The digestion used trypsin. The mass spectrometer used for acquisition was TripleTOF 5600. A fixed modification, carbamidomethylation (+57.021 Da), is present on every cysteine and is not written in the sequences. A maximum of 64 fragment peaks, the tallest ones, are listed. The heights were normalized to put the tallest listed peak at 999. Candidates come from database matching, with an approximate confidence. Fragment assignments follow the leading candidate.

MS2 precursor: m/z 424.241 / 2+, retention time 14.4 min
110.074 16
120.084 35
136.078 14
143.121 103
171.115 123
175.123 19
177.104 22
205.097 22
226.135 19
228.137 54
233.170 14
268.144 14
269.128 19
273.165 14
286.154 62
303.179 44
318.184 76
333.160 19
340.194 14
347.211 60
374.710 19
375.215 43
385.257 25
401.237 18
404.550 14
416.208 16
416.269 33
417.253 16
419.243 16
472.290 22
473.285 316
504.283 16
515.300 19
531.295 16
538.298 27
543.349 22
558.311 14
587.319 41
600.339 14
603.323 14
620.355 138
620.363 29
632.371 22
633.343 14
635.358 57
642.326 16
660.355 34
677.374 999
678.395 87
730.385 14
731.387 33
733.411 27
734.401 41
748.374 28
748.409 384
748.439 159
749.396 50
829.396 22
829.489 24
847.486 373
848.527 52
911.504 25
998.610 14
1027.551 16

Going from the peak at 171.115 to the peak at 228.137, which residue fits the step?
The spacing of 57.022 matches glycine (G), whose residue mass is 57.021.

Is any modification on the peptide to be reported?
Modifications to report: none.

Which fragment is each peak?
303.179: y2 +QR; 416.269: y3 +L; 473.285: y4 +G; 620.355: y5 +F; 677.374: y6 +G; 748.409: y7 +A; 374.710: y7^2; 171.115: b2 +VA; 228.137: b3 +G; 286.154: y2-NH3; 603.323: y5-NH3; 660.355: y6-NH3; 731.387: y7-NH3; 847.486: p; 177.104: int. GF-CO; 205.097: int. GF; 318.184: int. FGL; 333.160: int. AGFG; 120.084: imm F

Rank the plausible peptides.
VAGFGLQR
Chance of being right: 99%